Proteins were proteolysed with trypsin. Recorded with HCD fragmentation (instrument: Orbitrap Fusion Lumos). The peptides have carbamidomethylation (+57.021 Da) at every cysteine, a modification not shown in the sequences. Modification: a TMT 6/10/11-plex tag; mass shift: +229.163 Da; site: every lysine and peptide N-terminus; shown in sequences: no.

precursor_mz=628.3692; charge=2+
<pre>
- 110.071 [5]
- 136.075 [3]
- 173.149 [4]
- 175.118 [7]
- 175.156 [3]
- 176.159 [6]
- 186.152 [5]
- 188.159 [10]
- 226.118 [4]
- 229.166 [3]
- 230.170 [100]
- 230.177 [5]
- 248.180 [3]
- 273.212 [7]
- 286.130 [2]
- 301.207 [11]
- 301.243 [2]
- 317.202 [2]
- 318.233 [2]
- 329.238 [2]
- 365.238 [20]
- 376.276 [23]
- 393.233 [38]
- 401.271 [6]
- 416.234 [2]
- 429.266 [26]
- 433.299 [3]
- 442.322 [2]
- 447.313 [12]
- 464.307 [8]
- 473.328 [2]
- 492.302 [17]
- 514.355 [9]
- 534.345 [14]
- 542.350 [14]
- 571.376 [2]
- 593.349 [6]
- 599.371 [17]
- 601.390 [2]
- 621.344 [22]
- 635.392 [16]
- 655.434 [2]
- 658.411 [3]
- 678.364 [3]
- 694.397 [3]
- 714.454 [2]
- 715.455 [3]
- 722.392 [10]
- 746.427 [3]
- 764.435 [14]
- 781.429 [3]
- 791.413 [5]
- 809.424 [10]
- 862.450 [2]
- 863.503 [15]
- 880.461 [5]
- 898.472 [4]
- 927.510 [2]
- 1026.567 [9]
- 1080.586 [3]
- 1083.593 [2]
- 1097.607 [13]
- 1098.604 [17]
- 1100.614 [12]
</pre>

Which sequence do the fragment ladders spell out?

The precursor appears at m/z 628.3692 with charge 2+; its neutral mass is 1254.724 Da.

We read the y series from the C-terminus, starting from water plus a proton (19.018):
y1 376.276: +357.258 = K(+229.16)
y2 447.313: +71.037 = A
y3 534.345: +87.032 = S
y4 635.392: +101.047 = T
y5 764.435: +129.043 = E
y6 863.503: +99.068 = V
MH+ exceeds the last y ion by 392.23, corresponding to Y with the terminal +229.16

b ladder from the N-terminus, baseline proton = 1.007:
b1 393.233: +392.226 = Y with the terminal +229.16
b2 492.302: +99.069 = V
b3 621.344: +129.042 = E
b4 722.392: +101.048 = T
b5 809.424: +87.032 = S
b6 880.461: +71.037 = A
What is left from the last b ion to MH+ less water: 357.26 = K(+229.16)

The peptide matched here is YVETSAK; its mass is calculated as 1254.723 Da.

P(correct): 99%
Annotated peaks: cleaved tag at 230.170; b1+ at 393.233; y1+ at 376.276; b3+ at 621.344; a1+ at 365.238; b2+ at 492.302; y4+ at 635.392; y6+ at 863.503; y5+ at 764.435; y3+ at 534.345; y2+ at 447.313; b4+ at 722.392; b5+ at 809.424; a2+ at 464.307; a3+ at 593.349; b6+ at 880.461; b5-H2O+ at 791.413; Y immonium at 136.075; a4+ at 694.397; y5-H2O+ at 746.427; a5+ at 781.429; b6-H2O+ at 862.450